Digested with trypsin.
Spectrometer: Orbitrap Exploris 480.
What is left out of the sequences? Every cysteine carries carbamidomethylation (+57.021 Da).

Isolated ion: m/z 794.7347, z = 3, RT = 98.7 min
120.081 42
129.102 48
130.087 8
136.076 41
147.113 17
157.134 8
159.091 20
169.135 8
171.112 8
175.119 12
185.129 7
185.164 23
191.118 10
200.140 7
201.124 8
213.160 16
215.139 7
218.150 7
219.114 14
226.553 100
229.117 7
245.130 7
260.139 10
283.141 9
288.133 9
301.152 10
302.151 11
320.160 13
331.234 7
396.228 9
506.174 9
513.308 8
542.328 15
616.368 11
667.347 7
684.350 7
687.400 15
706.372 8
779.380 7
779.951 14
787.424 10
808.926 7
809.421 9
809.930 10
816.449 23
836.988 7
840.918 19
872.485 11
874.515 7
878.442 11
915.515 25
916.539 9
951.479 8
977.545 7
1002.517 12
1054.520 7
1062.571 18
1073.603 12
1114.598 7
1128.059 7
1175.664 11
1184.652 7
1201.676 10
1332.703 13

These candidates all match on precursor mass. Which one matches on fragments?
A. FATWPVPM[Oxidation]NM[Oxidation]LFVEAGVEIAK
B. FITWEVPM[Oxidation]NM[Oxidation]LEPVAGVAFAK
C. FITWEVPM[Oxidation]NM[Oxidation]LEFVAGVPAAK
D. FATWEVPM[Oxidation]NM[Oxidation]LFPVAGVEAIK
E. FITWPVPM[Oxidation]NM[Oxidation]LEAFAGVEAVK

A fits best. Count of matched b and y ions: 12 for A, 2 for B, 3 for C, 6 for D and 1 for E.

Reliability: firm, 99%
Fragment assignments: [(120.081, "immonium F"), (129.102, "y1-H2O"), (130.087, "y1-NH3"), (147.113, "y1"), (159.091, "immonium W"), (191.118, "a2"), (200.140, "y2-H2O"), (201.124, "y2-NH3"), (218.150, "y2"), (219.114, "b2"), (302.151, "b3-H2O"), (320.160, "b3"), (331.234, "y3"), (506.174, "int PM[Oxidation]NM[Oxidation]"), (616.368, "y6"), (684.350, "b6-H2O"), (687.400, "y7"), (808.926, "y15-CH4SO²⁺"), (809.421, "y15-CH4SO²⁺ iso1"), (809.930, "y15-CH4SO²⁺ iso2"), (816.449, "y8"), (840.918, "y15²⁺"), (915.515, "y9"), (1062.571, "y10"), (1175.664, "y11")]